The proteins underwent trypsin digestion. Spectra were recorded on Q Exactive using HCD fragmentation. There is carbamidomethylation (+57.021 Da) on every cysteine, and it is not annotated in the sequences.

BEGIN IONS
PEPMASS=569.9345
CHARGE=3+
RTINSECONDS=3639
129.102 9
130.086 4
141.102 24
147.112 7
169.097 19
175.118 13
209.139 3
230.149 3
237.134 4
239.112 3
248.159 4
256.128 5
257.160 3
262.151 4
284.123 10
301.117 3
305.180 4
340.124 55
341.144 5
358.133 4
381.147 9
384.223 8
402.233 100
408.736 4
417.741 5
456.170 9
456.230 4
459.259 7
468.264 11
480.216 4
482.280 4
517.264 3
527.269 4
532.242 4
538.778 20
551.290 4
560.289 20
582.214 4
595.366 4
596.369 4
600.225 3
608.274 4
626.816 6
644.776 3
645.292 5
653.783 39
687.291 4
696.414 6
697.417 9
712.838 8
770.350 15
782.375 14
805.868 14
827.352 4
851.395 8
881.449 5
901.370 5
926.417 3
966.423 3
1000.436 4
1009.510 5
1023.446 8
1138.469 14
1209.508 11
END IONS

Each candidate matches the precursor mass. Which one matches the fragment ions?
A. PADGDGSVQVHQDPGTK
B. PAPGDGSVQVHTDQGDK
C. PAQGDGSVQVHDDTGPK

Best fit: A

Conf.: 99%
Assigned peaks:
y1-H2O	129.102
y1-NH3	130.086
a2	141.102
y1	147.112
b2	169.097
VH-CO internal	209.139
y2-H2O	230.149
VH internal	237.134
y2	248.159
a3	256.128
b3	284.123
y3	305.180
b4	341.144
HQD internal	381.147
y4-H2O	384.223
y4	402.233
b5	456.170
VHQD internal	480.216
y5	517.264
b11^2	532.242
b7-H2O	582.214
b7	600.225
y12^2	626.816
b13-H2O^2	644.776
b13^2	653.783
y14^2	712.838
y15^2	770.350
y7	782.375
y16^2	805.868
b9	827.352
y8	881.449
b10	926.417
y9	1009.510